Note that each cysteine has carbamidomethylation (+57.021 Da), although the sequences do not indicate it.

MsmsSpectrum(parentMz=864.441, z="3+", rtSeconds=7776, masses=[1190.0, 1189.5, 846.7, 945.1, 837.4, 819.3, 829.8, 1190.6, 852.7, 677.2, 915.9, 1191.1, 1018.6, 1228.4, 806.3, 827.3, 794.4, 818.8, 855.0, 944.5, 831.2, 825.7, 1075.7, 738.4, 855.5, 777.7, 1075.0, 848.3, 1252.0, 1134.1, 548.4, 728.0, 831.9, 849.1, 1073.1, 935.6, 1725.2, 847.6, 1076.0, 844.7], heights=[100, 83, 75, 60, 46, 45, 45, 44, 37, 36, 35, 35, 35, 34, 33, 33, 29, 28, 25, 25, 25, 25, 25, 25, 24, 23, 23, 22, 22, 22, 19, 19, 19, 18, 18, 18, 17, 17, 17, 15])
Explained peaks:
548.4 y5
738.4 y14^2
915.9 y17^2 +IIE
944.5 y18^2 +G
1075.0 y20^2 +NF
1190.0 y22^2 +ND
831.2 y23^3 +I
855.5 b8-H2O
794.4 y15-NH3^2 or y15-H2O^2
935.6 y18-H2O^2 or b17^2
Sequence: VINDNFGIIEGLM[Oxidation]TTVHATTATQK via the M+1 peak, weak; else VIN[Deamidated]DNFGIIEGLM[Oxidation]TTVHATTATQK, very weak; else VINDN[Deamidated]FGIIEGLM[Oxidation]TTVHATTATQK, very weak
Observed mass: 2590.301 Da (M+1 peak)

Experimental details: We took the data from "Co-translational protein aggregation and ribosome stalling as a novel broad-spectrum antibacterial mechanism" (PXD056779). Sample source (organism): Escherichia coli. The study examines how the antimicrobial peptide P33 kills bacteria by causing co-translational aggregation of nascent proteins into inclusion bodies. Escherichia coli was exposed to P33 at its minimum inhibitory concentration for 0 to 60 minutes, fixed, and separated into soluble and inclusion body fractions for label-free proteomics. Conditions of this sample: material: cells. Proteolysis: trypsin. The mass spectrometer used for acquisition was LTQ Orbitrap Elite. Expect fragment mass errors of up to 0.5 m/z.